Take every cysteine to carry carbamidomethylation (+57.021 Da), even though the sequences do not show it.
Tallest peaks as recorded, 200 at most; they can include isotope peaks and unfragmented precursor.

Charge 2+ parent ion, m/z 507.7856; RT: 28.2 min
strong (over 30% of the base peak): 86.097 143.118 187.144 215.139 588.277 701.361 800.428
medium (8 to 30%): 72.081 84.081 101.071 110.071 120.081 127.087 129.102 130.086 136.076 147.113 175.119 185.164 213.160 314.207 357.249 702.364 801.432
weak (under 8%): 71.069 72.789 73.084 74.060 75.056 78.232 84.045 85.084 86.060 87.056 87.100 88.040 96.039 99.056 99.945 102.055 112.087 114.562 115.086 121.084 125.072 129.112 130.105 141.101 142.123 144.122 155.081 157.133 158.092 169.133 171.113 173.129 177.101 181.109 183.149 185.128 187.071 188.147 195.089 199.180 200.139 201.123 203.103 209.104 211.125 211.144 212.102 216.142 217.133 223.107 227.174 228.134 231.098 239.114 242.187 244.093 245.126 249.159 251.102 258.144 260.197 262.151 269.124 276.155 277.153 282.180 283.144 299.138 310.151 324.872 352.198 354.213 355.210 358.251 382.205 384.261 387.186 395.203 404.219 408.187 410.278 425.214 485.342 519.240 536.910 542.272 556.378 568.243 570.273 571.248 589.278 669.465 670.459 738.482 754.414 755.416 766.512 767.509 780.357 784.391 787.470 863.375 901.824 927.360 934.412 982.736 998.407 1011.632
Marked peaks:
175.119,y1 +R
262.151,y2 +S
425.214,y3 +Y
588.277,y4 +Y
701.361,y5 +I
800.428,y6 +V
215.139,b2 +TL
314.207,b3 +V
158.092,y1-17
245.126,y2-17
408.187,y3-17
571.248,y4-17
74.060,a1
187.144,a2
185.164,int LV-28
213.160,int LV
223.107,int YS-28
249.159,int IY-28
251.102,int YS
277.153,int IY
72.081,imm(V)
86.097,imm(L/I)
112.087,imm(R-17)
129.112,imm(R)
136.076,imm(Y)
73.084,imm(V) isotope
87.100,imm(L/I) isotope
188.147,a2 isotope
216.142,b2 isotope
589.278,y4 isotope
702.364,y5 isotope
801.432,y6 isotope
Suggested sequence: TLVIYYSR
Conf.: near certain
Alternative assignments: none in contention
PTMs: none
Molecular formula: C48H75N11O13
Monoisotopic mass: 1013.5546 Da
Precursor error: +2.0 ppm
Explained intensity: 58%
Backbone bonds with an ion: 6 of 7
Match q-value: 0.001
Source protein: Flavodoxin-like domain-containing protein (HMP0721_1388, E6MHA3)
Position in protein: 6-13
Order taken from the database: T1-L2
Probable second peptide in the scan: GPNIKPFPLAKPLK (3+, m/z 507.32): y1 147.113, b2 155.081, y2 260.197, b3 269.124, y3 357.249, b4 382.205, y4 485.342, y5 556.378, y6 669.465, y7 766.512

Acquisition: Species listed for the study: Anaerostipes caccae and Pseudoramibacter alactolyticus. Sample conditions: material: cells; time: mid-exponential phase. Digested with trypsin. Precursors were fragmented using HCD; instrument: Q Exactive.